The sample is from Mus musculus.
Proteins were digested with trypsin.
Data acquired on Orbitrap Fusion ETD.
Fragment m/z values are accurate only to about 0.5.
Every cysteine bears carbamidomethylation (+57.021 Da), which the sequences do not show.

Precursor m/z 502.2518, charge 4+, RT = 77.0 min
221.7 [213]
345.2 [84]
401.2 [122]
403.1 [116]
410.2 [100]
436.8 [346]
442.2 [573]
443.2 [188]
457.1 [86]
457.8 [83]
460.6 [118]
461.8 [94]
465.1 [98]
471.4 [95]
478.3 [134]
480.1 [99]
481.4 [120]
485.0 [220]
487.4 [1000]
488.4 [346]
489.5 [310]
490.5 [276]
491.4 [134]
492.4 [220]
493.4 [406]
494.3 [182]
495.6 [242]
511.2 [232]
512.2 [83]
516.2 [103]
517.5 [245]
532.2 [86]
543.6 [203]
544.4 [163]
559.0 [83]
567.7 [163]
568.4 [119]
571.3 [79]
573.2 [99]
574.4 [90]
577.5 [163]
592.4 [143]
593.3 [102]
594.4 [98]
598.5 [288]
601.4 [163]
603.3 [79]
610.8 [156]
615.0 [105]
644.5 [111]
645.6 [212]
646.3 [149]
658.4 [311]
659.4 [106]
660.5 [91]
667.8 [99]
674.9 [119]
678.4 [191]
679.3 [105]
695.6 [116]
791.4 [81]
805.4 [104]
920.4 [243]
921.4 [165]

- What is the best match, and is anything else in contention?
  VNPTVFFDITADDEPLGR (99%)

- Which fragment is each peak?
  y3 = 345.2; y4 = 442.2; y5 = 571.3; y8^2+ = 436.8; y9^2+ = 487.4; y10^2+ = 543.6; y11^2+ = 601.4; y12^2+ = 674.9; b5 = 511.2; b6 = 658.4; b7 = 805.4; b8 = 920.4; b9^2+ = 517.5; b10^2+ = 567.7; b11^2+ = 603.3; y4 M+1 = 443.2; b5 M+1 = 512.2; b6 M+1 = 659.4; b8 M+1 = 921.4

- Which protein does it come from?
  Peptidyl-prolyl cis-trans isomerase A (Ppia, P17742), residues 2 to 19.

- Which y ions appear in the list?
  y3, y4, y5, y8, y9, y10, y11 and y12.

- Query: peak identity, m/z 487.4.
  The ion at m/z 487.4 is y9^2+, corresponding to the last 9 residues (TADDEPLGR), charge 2+.

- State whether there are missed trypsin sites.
  Count: 0.